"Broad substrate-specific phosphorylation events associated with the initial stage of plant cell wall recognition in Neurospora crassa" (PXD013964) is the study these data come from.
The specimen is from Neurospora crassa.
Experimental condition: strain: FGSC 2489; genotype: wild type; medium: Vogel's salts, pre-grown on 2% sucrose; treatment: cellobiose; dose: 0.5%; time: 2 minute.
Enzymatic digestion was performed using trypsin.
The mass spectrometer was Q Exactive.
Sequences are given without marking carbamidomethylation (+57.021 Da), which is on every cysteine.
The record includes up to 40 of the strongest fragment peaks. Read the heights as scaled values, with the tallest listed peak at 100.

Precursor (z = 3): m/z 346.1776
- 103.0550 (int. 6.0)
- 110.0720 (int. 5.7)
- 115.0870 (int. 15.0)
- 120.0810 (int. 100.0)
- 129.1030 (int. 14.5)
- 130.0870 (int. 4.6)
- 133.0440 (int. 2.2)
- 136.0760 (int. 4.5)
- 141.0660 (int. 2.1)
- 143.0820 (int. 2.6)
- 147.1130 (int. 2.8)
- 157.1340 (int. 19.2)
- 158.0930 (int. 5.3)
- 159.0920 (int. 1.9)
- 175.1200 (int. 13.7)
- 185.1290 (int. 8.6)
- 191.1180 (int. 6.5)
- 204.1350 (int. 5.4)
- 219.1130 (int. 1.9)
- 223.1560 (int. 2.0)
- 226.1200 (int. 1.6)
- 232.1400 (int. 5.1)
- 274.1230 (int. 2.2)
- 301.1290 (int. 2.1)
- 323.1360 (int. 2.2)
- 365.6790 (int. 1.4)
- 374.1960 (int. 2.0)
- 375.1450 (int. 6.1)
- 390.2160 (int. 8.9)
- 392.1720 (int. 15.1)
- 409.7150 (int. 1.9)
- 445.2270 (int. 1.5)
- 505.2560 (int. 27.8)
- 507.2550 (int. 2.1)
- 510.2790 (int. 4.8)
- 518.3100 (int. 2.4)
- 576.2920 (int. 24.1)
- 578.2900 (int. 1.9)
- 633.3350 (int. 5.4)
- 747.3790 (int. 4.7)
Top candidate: FAANDKWGK, 0.99
Mods: none; Elemental formula: C48H69N13O13; Calculated mass: 1035.5138 Da; Precursor mass error: -2.7 ppm; Protein match: Mitochondrial 2-oxodicarboxylate carrier 1 (NCU04837, Q7S6J8); Residues the ladder does not order: none
Fragment matches:
- 103.0550 (int. 6.0) "none"
- 110.0720 (int. 5.7) "none"
- 115.0870 (int. 15.0) "internal AA-CO"
- 120.0810 (int. 100.0) "F immonium"
- 129.1030 (int. 14.5) "y1-H2O"
- 130.0870 (int. 4.6) "y1-NH3"
- 133.0440 (int. 2.2) "none"
- 136.0760 (int. 4.5) "none"
- 141.0660 (int. 2.1) "none"
- 143.0820 (int. 2.6) "internal AA"
- 147.1130 (int. 2.8) "y1"
- 157.1340 (int. 19.2) "none"
- 158.0930 (int. 5.3) "none"
- 159.0920 (int. 1.9) "W immonium"
- 175.1200 (int. 13.7) "none"
- 185.1290 (int. 8.6) "none"
- 191.1180 (int. 6.5) "a2"
- 204.1350 (int. 5.4) "y2"
- 219.1130 (int. 1.9) "b2"
- 223.1560 (int. 2.0) "none"
- 226.1200 (int. 1.6) "none"
- 232.1400 (int. 5.1) "none"
- 274.1230 (int. 2.2) "none"
- 301.1290 (int. 2.1) "none"
- 323.1360 (int. 2.2) "none"
- 365.6790 (int. 1.4) "y6-NH3^2"
- 374.1960 (int. 2.0) "y6^2"
- 375.1450 (int. 6.1) "none"
- 390.2160 (int. 8.9) "y3"
- 392.1720 (int. 15.1) "none"
- 409.7150 (int. 1.9) "y7^2"
- 445.2270 (int. 1.5) "y8^2"
- 505.2560 (int. 27.8) "none"
- 507.2550 (int. 2.1) "none"
- 510.2790 (int. 4.8) "none"
- 518.3100 (int. 2.4) "y4"
- 576.2920 (int. 24.1) "none"
- 578.2900 (int. 1.9) "none"
- 633.3350 (int. 5.4) "y5"
- 747.3790 (int. 4.7) "y6"